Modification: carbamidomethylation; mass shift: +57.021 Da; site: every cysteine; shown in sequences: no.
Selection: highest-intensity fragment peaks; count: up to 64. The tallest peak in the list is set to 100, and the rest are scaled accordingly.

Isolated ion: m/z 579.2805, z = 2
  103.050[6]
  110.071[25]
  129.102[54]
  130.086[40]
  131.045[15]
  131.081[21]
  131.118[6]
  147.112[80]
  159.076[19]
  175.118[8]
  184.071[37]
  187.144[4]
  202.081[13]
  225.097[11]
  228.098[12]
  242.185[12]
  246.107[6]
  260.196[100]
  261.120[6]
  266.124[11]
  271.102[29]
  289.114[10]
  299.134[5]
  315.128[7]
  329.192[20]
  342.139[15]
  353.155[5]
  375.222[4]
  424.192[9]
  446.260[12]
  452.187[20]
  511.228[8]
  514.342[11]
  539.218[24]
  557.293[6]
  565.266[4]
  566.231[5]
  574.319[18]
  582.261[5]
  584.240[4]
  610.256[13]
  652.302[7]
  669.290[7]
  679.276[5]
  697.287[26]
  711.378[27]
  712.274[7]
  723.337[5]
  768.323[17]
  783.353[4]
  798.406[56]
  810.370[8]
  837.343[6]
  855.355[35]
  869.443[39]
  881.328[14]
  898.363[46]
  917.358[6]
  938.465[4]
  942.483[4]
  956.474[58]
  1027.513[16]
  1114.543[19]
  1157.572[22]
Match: (+43.01)-SASASHQADIK - 90%
Modified residues: carbamylation on the N-terminus
Formula: C46H76N16O19
Theoretical neutral mass: 1156.5473 Da
Mass error: -0.7 ppm
From protein: Delta(14)-sterol reductase LBR (LBR, Q14739)
Species: Homo sapiens
Neutral mass: 1156.546 Da
Order not shown by the fragments: none
Ions assigned: 147.112 y1 | 260.196 y2 | 375.222 y3 | 446.260 y4 | 574.319 y5 | 711.378 y6 | 798.406 y7 | 869.443 y8 | 956.474 y9 | 1027.513 y10 | 131.045 b1 | 202.081 b2 | 289.114 b3 | 584.240 b6 | 898.363 b9 | 129.102 y1-H2O | 130.086 y1-NH3 | 242.185 y2-H2O | 557.293 y5-NH3 | 938.465 y9-H2O | 184.071 b2-H2O | 271.102 b3-H2O | 342.139 b4-H2O | 566.231 b6-H2O | 881.328 b9-NH3 | 103.050 a1 | 261.120 a3 | 131.081 internal AS-CO | 159.076 internal AS | 225.097 internal SH | 228.098 internal SAS-H2O | 246.107 internal SAS | 266.124 internal HQ | 315.128 internal QAD | 353.155 internal SHQ | 424.192 internal ASHQ | 452.187 internal HQAD | 110.071 imm H

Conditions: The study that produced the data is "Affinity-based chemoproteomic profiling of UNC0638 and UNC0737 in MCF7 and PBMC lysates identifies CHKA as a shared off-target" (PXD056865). The sample under study is from Homo sapiens. The sample: strain: peripheral blood mononuclear cells; material: whole cell lysate; extract: affinity pull-down on immobilised UNC0965 (biotinylated UNC0638). The sample was digested using trypsin. Instrument of acquisition: Q Exactive. Where isotope peaks gave a fragment's charge, it was converted to its singly charged m/z.